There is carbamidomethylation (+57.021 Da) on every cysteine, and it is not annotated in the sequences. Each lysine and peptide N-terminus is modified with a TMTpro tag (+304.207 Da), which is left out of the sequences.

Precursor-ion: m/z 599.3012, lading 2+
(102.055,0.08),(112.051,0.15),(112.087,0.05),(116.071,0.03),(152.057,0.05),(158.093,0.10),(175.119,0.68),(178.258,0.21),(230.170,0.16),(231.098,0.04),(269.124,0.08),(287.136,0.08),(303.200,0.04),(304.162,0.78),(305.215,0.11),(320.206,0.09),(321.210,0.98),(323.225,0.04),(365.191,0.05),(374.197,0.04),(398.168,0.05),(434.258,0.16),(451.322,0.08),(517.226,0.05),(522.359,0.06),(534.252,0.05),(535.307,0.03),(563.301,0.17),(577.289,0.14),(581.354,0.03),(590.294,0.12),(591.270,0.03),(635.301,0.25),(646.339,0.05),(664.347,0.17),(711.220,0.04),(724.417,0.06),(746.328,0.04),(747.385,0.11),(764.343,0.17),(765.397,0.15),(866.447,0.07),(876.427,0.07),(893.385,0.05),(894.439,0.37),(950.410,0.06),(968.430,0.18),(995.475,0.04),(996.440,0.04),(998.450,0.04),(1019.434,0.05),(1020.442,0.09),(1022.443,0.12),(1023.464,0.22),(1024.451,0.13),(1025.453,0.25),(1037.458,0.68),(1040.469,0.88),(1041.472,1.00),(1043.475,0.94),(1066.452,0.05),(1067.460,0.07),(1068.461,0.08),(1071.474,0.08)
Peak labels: 175.119 y1 +R, 304.162 y2 +E, 534.252 y4 +TE, 635.301 y5 +T, 764.343 y6 +E, 434.258 b1 +E, 563.301 b2 +E, 664.347 b3 +T, 765.397 b4 +T, 894.439 b5 +E, 158.093 y1-17, 287.136 y2-17, 517.226 y4-17, 746.328 y6-18, 646.339 b3-18, 747.385 b4-18, 876.427 b5-18, 535.307 a2, 866.447 a5, 590.294 prec-18(2+), 102.055 imm E, 112.087 imm R-17, 305.215 whole tag
Suggested sequence: EETTEER
Assignment confidence: secure, 99%
Share of listed intensity explained: 34%; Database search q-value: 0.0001; Protein match: E3 ubiquitin-protein ligase RNF123 (Rnf123, Q5XPI3); Protein positions: 474-480; Organism: Mus musculus; Observed mass: 1196.588 Da

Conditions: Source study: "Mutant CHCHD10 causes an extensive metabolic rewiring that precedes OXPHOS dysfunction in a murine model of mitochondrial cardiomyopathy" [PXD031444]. Organism: Mus musculus. Sample conditions: material: heart. Proteins were cut into peptides with trypsin. Mass spectrometer Orbitrap Fusion Lumos, fragmentation HCD.